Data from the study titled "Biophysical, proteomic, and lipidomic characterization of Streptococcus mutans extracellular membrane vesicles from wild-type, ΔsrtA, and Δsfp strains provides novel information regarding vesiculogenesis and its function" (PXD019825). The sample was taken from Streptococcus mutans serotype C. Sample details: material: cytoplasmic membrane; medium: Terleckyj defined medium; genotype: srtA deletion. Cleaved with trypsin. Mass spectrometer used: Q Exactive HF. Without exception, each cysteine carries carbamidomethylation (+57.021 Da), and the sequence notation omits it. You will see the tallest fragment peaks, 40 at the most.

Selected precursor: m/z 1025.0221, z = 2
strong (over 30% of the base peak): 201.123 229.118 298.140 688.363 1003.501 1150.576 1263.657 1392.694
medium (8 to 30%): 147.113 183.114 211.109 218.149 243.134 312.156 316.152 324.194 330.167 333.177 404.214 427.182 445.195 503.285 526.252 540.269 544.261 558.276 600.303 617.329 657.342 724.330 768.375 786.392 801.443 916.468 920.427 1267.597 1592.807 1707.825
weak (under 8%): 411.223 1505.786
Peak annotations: 147.113: y1 +K; 218.149: y2 +A; 333.177: y3 +D; 404.214: y4 +A; 503.285: y5 +V; 617.329: y6 +N; 688.363: y7 +A; 801.443: y8 +L; 916.468: y9 +D; 1003.501: y10 +S; 1150.576: y11 +F; 1263.657: y12 +I; 1392.694: y13 +E; 1505.786: y14 +L; 1592.807: y15 +S; 1707.825: y16 +D; 229.118: b2 +EV; 544.261: b5 +IDS; 657.342: b6 +L; 786.392: b7 +E; 316.152: y3-NH3; 600.303: y6-NH3; 211.109: b2-H2O; 324.194: b3-H2O; 526.252: b5-H2O; 768.375: b7-H2O; 201.123: a2; 243.134: internal LE; 312.156: internal SLE-H2O; 330.167: internal SLE; 445.195: internal DSLE
Assignment: EVIDSLEIFSDLANVADAK
Match probability: 0.99
Modified residues: none | Precursor error: -0.8 ppm | Explained intensity: 86% | Bonds covered: 17 of 18 | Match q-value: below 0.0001 | Precursor neutral mass: 2048.030 Da